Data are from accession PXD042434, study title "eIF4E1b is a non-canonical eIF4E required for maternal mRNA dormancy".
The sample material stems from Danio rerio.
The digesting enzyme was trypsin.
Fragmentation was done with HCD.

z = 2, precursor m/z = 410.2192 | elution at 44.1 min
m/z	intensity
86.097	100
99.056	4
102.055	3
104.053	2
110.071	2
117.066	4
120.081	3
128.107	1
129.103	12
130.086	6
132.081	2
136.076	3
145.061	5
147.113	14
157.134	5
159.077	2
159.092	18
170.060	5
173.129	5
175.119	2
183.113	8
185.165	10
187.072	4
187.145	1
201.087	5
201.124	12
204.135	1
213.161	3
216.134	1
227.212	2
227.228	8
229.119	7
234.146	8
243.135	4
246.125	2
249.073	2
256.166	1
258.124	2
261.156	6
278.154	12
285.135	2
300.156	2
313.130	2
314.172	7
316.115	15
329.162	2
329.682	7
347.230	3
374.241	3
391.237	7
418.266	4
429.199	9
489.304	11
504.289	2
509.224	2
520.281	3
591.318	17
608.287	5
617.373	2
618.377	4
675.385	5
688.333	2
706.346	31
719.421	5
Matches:
- LDAELMK (tentative)
- IDAELMK (tentative)
Leucine and isoleucine cannot be told apart here.
Observed mass: 818.424 Da
Ion assignments (top candidate):
  147.113 y(1)
  278.154 y(2)
  391.237 y(3)
  520.281 y(4)
  591.318 y(5)
  706.346 y(6)
  229.119 b(2)
  300.156 b(3)
  429.199 b(4)
  129.103 y(1)-H2O
  130.086 y(1)-NH3
  688.333 y(6)-H2O
  201.124 a(2)
  159.077 internal DA-CO
  187.072 internal DA
  201.087 internal AE
  243.135 internal EL
  314.172 internal AEL
  316.115 internal DAE
  86.097 imm(L/I)
  102.055 imm(E)
  104.053 imm(M)
Probably co-isolated: GSWAALSK, 2+, precursor 410.22. Ions: b(2) 145.061, y(2) 234.146, y(3) 347.230, y(4) 418.266, y(5) 489.304, y(6) 675.385